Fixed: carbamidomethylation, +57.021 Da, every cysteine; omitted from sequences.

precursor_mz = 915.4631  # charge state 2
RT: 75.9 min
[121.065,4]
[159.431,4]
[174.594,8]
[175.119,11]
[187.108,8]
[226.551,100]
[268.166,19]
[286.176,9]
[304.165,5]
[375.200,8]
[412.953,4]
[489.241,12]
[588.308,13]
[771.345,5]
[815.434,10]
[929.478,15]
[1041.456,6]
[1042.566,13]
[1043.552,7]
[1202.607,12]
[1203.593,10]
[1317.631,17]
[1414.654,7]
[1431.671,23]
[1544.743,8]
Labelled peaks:
  175.12 y1
  304.17 y2
  375.20 y3
  489.24 y4
  588.31 y5
  815.43 y7
  929.48 y8
  1042.57 y9
  1202.61 y10
  1317.63 y11
  1431.67 y12
  1544.74 y13
  187.11 b2
  286.18 b3
  1414.65 y12-NH3
  268.17 b3-H2O
  771.35 b7-NH3
Top hit: VSVLNDCLNNIVNAER
Est. probability: 99%
Modifications: only the fixed ones | Formula: C75H128N24O27S | Mass error: +0.8 ppm | Explained intensity: 58% | Bonds covered: 13 of 15 | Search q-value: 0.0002 | Precursor neutral mass: 1828.912 Da | Order not shown by the fragments: V1-S2, N10-I11

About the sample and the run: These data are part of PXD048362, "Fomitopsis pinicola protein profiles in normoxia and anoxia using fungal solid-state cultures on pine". organism=Fomitopsis pinicola. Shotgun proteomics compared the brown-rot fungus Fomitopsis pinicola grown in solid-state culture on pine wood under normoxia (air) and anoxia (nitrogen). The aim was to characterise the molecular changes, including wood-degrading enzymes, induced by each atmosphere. Protein digestion was performed with trypsin. What were the spectra measured on? Orbitrap Exploris 480.